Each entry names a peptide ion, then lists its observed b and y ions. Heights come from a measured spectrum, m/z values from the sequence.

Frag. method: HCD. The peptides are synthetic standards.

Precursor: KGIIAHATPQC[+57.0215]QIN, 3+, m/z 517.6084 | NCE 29
1177.615 : 67 = b(11)
1017.584 : 89 = b(10)
792.473 : 417 = b(8)
709.882 : 149 = b(13)^2
691.425 : 97 = b(7)
653.340 : 789 = b(12)^2
620.388 : 59 = b(6)
589.311 : 423 = b(11)^2
509.296 : 771 = b(10)^2
483.329 : 42 = b(5)
445.266 : 43 = b(9)^2
412.292 : 45 = b(4)
396.740 : 93 = b(8)^2
246.145 : 180 = y(2)
133.061 : 1000 = y(1)

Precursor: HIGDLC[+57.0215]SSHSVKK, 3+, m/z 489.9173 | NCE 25
1045.546 : 12 = y(9)
932.462 : 27 = y(8)
870.377 : 37 = b(8)
783.345 : 18 = b(7)
772.431 : 125 = y(7)
696.313 : 39 = b(6)
685.399 : 65 = y(6)
665.843 : 439 = y(12)^2
661.320 : 410 = b(12)^2
609.301 : 1000 = y(11)^2
598.367 : 83 = y(5)
597.272 : 163 = b(11)^2
580.790 : 20 = y(10)^2
547.738 : 151 = b(10)^2
536.283 : 111 = b(5)
523.277 : 258 = y(9)^2
504.222 : 62 = b(9)^2
466.735 : 32 = y(8)^2
461.308 : 113 = y(4)
423.199 : 214 = b(4)
386.719 : 65 = y(7)^2
374.276 : 12 = y(3)
348.660 : 17 = b(6)^2
343.203 : 28 = y(6)^2
299.687 : 47 = y(5)^2
275.208 : 56 = y(2)
268.645 : 18 = b(5)^2
251.150 : 397 = b(2)
212.103 : 11 = b(4)^2
147.113 : 294 = y(1)

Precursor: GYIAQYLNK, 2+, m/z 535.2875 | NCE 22
923.462 : 14 = b(8)
849.483 : 432 = y(7)
809.419 : 50 = b(7)
736.399 : 1000 = y(6)
696.335 : 42 = b(6)
665.362 : 281 = y(5)
537.303 : 154 = y(4)
533.272 : 41 = b(5)
506.777 : 24 = y(8)^2
425.245 : 441 = y(7)^2
405.213 : 111 = b(4)
374.240 : 60 = y(3)
368.703 : 7 = y(6)^2
334.176 : 353 = b(3)
333.184 : 12 = y(5)^2
261.156 : 150 = y(2)
221.092 : 433 = b(2)
147.113 : 49 = y(1)

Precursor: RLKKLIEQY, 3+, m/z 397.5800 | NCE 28
881.593 : 22 = b(7)
752.550 : 87 = b(6)
639.466 : 139 = b(5)
526.382 : 86 = b(4)
505.329 : 1000 = b(8)^2
441.300 : 758 = b(7)^2
398.287 : 113 = b(3)
376.779 : 654 = b(6)^2
320.237 : 198 = b(5)^2
310.140 : 13 = y(2)
270.192 : 60 = b(2)
263.695 : 76 = b(4)^2
182.081 : 775 = y(1)

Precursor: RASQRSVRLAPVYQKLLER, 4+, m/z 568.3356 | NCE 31
1145.668 : 48 = y(9)
949.547 : 109 = y(7)
806.955 : 83 = b(14)^2
786.483 : 124 = y(6)
742.926 : 90 = b(13)^2
705.411 : 45 = y(18)^3
699.408 : 240 = b(18)^3
661.394 : 148 = b(12)^2
658.425 : 409 = y(5)
656.394 : 58 = b(17)^3
618.699 : 101 = b(16)^3
610.035 : 54 = y(15)^3
599.337 : 84 = b(5)
581.004 : 481 = b(15)^3
538.306 : 339 = b(14)^3
530.330 : 594 = y(4)
495.620 : 196 = b(13)^3
475.277 : 58 = y(7)^2
471.273 : 62 = b(8)^2
441.265 : 218 = b(12)^3
417.246 : 281 = y(3)
408.242 : 85 = b(11)^3
375.892 : 62 = b(10)^3
329.716 : 72 = y(5)^2
314.518 : 82 = b(8)^3
304.162 : 67 = y(2)
300.172 : 48 = b(5)^2
175.119 : 1000 = y(1)
158.092 : 75 = b(3)^2

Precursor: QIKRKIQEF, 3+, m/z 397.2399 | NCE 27
654.441 : 29 = b(5)
531.327 : 68 = y(8)^2
512.817 : 425 = b(8)^2
474.785 : 125 = y(7)^2
448.295 : 75 = b(7)^2
384.266 : 59 = b(6)^2
242.150 : 40 = b(2)
166.086 : 1000 = y(1)

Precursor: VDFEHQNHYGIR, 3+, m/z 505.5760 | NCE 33
1153.550 : 30 = y(9)
1024.507 : 128 = y(8)
887.448 : 465 = y(7)
759.390 : 424 = y(6)
756.331 : 23 = b(6)
708.326 : 920 = y(11)^2
650.813 : 558 = y(10)^2
645.347 : 221 = y(5)
628.273 : 31 = b(5)
577.279 : 236 = y(9)^2
512.757 : 1000 = y(8)^2
508.288 : 510 = y(4)
444.228 : 78 = y(7)^2
380.198 : 16 = y(6)^2
362.171 : 40 = b(3)
345.224 : 370 = y(3)
323.177 : 90 = y(5)^2
288.203 : 40 = y(2)
215.103 : 256 = b(2)
175.119 : 232 = y(1)

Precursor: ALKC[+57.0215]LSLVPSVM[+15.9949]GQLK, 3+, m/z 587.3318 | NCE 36
885.523 : 77 = b(8)
875.466 : 1000 = y(8)
788.433 : 79 = y(14)^2
786.454 : 428 = b(7)
778.413 : 468 = y(7)
724.386 : 60 = y(13)^2
691.381 : 180 = y(6)
673.370 : 274 = b(6)
592.312 : 247 = y(5)
586.338 : 91 = b(5)
473.254 : 94 = b(4)
445.277 : 247 = y(4)
438.236 : 740 = y(8)^2
388.255 : 26 = y(3)
337.189 : 30 = b(6)^2
313.223 : 58 = b(3)
260.197 : 93 = y(2)
185.128 : 30 = b(2)
147.113 : 127 = y(1)

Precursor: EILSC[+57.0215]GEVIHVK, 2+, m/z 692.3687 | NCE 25
1237.625 : 54 = b(11)
1141.603 : 462 = y(10)
1138.556 : 58 = b(10)
1028.519 : 1000 = y(9)
1001.497 : 34 = b(9)
941.487 : 456 = y(8)
888.413 : 54 = b(8)
789.345 : 31 = b(7)
781.457 : 517 = y(7)
724.435 : 67 = y(6)
660.302 : 20 = b(6)
627.847 : 68 = y(11)^2
619.316 : 11 = b(11)^2
603.281 : 24 = b(5)
595.393 : 146 = y(5)
571.305 : 895 = y(10)^2
569.782 : 5 = b(10)^2
514.763 : 323 = y(9)^2
496.324 : 188 = y(4)
471.247 : 166 = y(8)^2
443.250 : 78 = b(4)
383.240 : 327 = y(3)
356.218 : 204 = b(3)
246.181 : 142 = y(2)
243.134 : 712 = b(2)
147.113 : 114 = y(1)

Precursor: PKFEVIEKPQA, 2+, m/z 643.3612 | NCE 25
1060.567 : 1000 = y(9)
971.556 : 187 = b(8)
913.499 : 256 = y(8)
843.461 : 117 = b(7)
784.456 : 228 = y(7)
714.419 : 237 = b(6)
685.388 : 397 = y(6)
601.334 : 243 = b(5)
598.837 : 197 = b(10)^2
594.835 : 256 = y(10)^2
572.304 : 260 = y(5)
502.266 : 139 = b(4)
443.261 : 168 = y(4)
373.223 : 169 = b(3)
315.166 : 283 = y(3)
226.155 : 671 = b(2)

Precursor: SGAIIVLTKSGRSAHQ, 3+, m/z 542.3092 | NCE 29
1183.654 : 8 = y(11)
1084.586 : 21 = y(10)
971.502 : 50 = y(9)
870.454 : 36 = y(8)
769.444 : 83 = y(15)^2
742.359 : 81 = y(7)
740.933 : 136 = y(14)^2
705.415 : 278 = y(13)^2
655.327 : 33 = y(6)
648.873 : 1000 = y(12)^2
592.331 : 695 = y(11)^2
542.797 : 442 = y(10)^2
541.334 : 32 = b(6)
486.254 : 159 = y(9)^2
442.266 : 66 = b(5)
435.731 : 46 = y(8)^2
371.683 : 15 = y(7)^2
329.182 : 241 = b(4)
284.135 : 27 = y(2)
216.098 : 342 = b(3)
147.076 : 125 = y(1)
145.061 : 154 = b(2)

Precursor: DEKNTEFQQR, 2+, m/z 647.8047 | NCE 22
1120.491 : 12 = b(9)
1050.533 : 11 = y(8)
922.438 : 384 = y(7)
864.373 : 34 = b(7)
808.395 : 178 = y(6)
717.305 : 91 = b(6)
707.347 : 113 = y(5)
590.291 : 1000 = y(9)^2
588.262 : 66 = b(5)
578.305 : 165 = y(4)
525.770 : 549 = y(8)^2
487.215 : 102 = b(4)
431.236 : 61 = y(3)
373.172 : 100 = b(3)
303.178 : 43 = y(2)
245.077 : 23 = b(2)
175.119 : 47 = y(1)

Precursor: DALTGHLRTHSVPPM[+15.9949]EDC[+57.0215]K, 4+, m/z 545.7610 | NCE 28
892.354 : 251 = y(7)
815.412 : 12 = b(15)^2
795.301 : 222 = y(6)
698.248 : 80 = y(5)
693.368 : 38 = b(13)^2
689.003 : 12 = y(18)^3
665.324 : 289 = y(17)^3
644.841 : 662 = b(12)^2
627.630 : 157 = y(16)^3
595.307 : 411 = b(11)^2
593.947 : 18 = y(15)^3
551.791 : 188 = b(10)^2
551.213 : 169 = y(4)
462.581 : 38 = b(13)^3
446.681 : 1000 = y(7)^2
430.230 : 63 = b(12)^3
422.170 : 52 = y(3)
401.203 : 27 = b(4)
398.154 : 71 = y(6)^2
397.207 : 36 = b(11)^3
307.143 : 258 = y(2)
300.155 : 36 = b(3)
187.071 : 149 = b(2)
147.113 : 43 = y(1)